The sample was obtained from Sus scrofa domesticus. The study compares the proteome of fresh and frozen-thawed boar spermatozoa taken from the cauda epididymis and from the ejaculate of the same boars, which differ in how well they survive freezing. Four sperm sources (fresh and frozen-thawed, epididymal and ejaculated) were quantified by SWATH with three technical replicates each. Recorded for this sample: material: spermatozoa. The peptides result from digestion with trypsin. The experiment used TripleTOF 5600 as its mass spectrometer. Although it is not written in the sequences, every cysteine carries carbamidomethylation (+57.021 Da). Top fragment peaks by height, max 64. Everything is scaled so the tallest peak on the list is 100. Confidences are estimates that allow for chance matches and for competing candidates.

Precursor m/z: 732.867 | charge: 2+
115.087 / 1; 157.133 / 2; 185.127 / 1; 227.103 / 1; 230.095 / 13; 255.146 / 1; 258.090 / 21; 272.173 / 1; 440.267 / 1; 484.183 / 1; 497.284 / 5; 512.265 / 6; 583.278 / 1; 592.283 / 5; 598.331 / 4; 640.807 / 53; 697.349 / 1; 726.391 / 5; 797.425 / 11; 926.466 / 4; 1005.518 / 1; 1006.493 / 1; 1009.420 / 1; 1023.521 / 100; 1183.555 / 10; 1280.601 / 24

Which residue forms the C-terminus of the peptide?
Arginine [R].

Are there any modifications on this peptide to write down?
Negative.

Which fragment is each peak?
y2 272.173 | y4 440.267 | y5 497.284 | y6 598.331 | y7 726.391 | y8 797.425 | y9 926.466 | y10 1023.521 | y10^2+ 512.265 | y11 1183.555 | y11^2+ 592.283 | y12 1280.601 | y12^2+ 640.807 | y13^2+ 697.349 | b2 185.127 | y2-NH3 255.146 | y10-H2O 1005.518 | y10-NH3 1006.493 | y11-H2O^2+ 583.278 | a2 157.133 | internal-PE 227.103 | internal-PC-CO 230.095 | internal-PC 258.090

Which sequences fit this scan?
ALPCPEAQTGPAPR
Certainty: 0.99
Not ruled out: nothing close

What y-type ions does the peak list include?
y2, y4, y5, y6, y7, y8, y9, y10, y11, y12 and y13.

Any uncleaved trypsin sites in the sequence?
No missed cleavages.

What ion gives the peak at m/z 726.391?
It is y7 at m/z 726.391: the last 7 residues (QTGPAPR), charge 1+.

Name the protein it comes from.
Heat shock protein beta-9 (A0A4X1U196), residues 134 to 147.